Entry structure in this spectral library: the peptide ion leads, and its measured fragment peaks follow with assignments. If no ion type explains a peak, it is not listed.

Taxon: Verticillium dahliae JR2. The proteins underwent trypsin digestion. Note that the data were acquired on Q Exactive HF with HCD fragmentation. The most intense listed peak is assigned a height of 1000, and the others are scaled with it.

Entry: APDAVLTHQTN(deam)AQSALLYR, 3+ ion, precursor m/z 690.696
159.077:159 (internal SA),169.097:259 (b2),175.119:315 (y1),185.092:197 (internal PD-CO),
187.072:178 (internal DA),213.087:699 (internal PD),239.114:170 (internal TH),266.124:185 (internal HQ),
284.124:1000 (b3),286.140:193 (internal DAV),338.183:221 (y2),383.194:234 (internal PDAV),
416.737:133 (y7-H2O++),426.237:189 (a5),451.267:322 (y3),454.231:111 (b5),
480.258:109 (internal LTHQ),564.353:251 (y4),635.389:325 (y5),701.857:363 (y12++),
722.422:663 (y6),743.874:131 (y13-NH3++),808.917:292 (y14++),850.478:448 (y7),
858.453:180 (y15++),893.979:206 (y16++),921.518:764 (y8),942.492:109 (y17-H2O++),
942.987:202 (y17-H2O++ isotope),951.493:386 (y17++),1036.544:543 (y9),1137.593:678 (y10),
1248.621:113 (y11-NH3),1265.649:271 (y11),1402.710:135 (y12)
Posterior probability: 99%